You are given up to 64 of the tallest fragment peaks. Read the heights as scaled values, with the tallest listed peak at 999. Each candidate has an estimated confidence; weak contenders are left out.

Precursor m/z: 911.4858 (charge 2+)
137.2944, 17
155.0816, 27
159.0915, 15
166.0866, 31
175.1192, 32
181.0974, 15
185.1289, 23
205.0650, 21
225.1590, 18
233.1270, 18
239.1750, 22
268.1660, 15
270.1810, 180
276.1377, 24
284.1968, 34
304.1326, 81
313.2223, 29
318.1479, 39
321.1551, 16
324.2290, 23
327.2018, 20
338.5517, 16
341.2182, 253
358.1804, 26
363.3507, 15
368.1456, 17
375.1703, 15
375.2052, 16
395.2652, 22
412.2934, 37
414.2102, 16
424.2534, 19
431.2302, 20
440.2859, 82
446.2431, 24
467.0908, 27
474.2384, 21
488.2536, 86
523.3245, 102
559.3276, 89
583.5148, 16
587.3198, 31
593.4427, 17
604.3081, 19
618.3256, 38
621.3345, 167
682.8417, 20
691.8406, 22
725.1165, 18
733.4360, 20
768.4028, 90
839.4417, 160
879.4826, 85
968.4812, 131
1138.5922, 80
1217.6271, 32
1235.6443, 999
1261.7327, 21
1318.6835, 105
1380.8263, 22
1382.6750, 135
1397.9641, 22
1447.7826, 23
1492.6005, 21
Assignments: 175.1192 [y1+], 621.3345 [y5+], 768.4028 [y6+], 839.4417 [y7+], 968.4812 [y8+], 1138.5922 [y10+], 1235.6443 [y11+], 618.3256 [y11++], 1382.6750 [y12+], 691.8406 [y12++], 270.1810 [b3+], 341.2182 [b4+], 440.2859 [b5+], 587.3198 [b6+], 604.3081 [y5-NH3+], 1217.6271 [y11-H2O+], 1318.6835 [y12-CH4SO+], 682.8417 [y12-H2O++], 523.3245 [b6-CH4SO+], 313.2223 [a4+], 412.2934 [a5+], 559.3276 [a6+], 879.4826 [precursor-CH4SO++], 155.0816 [internal PG], 185.1289 [internal LA], 268.1660 [internal PGI], 284.1968 [internal VLA], 318.1479 [internal AVM(ox)], 431.2302 [internal LAVM(ox)]
Match: GVLAVM(ox)PGIEAFPYSVR
How sure: very high, 99%
Modifications: oxidation on M6
Elemental formula: C84H132N20O23S
Monoisotopic mass: 1820.9495 Da
Precursor error: +4.1 ppm
Matched intensity: 79%
Backbone bonds with an ion: 10 of 16
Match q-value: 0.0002
Protein's organism: Candidatus Thiodictyon
Neutral mass: 1820.957 Da

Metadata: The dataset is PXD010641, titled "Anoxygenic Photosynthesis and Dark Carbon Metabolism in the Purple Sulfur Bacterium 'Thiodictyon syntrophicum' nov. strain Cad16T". The sample was sourced from Candidatus Thiodictyon syntrophicum str. Cad16. Sample details: strain: Cad16T; genome: GCA_002813775.1; material: cells from in situ dialysis bag culture; medium: autotrophic Pfennig's medium II; setting: Lake Cadagno chemocline, in situ. The protease used was trypsin. Run on Q Exactive, fragmented with HCD.